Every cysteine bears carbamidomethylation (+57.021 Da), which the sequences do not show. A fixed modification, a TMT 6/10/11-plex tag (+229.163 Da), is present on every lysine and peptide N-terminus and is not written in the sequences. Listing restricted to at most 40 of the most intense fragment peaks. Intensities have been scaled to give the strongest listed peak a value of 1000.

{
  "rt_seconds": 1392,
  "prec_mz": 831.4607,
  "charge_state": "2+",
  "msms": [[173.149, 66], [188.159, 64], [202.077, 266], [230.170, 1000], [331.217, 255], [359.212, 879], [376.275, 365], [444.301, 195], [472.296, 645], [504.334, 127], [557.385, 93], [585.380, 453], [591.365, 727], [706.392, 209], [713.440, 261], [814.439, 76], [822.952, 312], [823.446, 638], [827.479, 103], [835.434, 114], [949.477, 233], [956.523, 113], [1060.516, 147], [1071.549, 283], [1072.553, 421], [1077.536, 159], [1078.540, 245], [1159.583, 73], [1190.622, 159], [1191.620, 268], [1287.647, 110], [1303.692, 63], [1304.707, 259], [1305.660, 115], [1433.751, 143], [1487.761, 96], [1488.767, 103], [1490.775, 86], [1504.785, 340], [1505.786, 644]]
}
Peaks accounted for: [(376.275, "y1"), (504.334, "y2"), (591.365, "y3"), (706.392, "y4"), (835.434, "y5"), (949.477, "y6"), (1077.536, "y7"), (1190.622, "y8"), (1303.692, "y9"), (359.212, "b1"), (472.296, "b2"), (585.380, "b3"), (713.440, "b4"), (827.479, "b5"), (956.523, "b6"), (1071.549, "b7"), (1060.516, "y7-NH3"), (331.217, "a1"), (444.301, "a2"), (557.385, "a3"), (822.952, "precursor-NH3²⁺"), (230.170, "intact tag")]
Ranking:
* ELLQNEDSQK [99%]
Molecular formula: C65[13C]8H122N16[15N]2O25 | Precursor error: +1.9 ppm | Bond coverage: 9 of 9

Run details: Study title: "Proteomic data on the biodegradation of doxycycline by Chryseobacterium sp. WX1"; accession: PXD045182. The biological material was derived from Chryseobacterium sp. P567. The sample: strain: WX1; material: cells; time: 24 h; medium: doxycycline degradation medium. Enzyme used for proteolysis: trypsin. Setup: Orbitrap Exploris 480, HCD.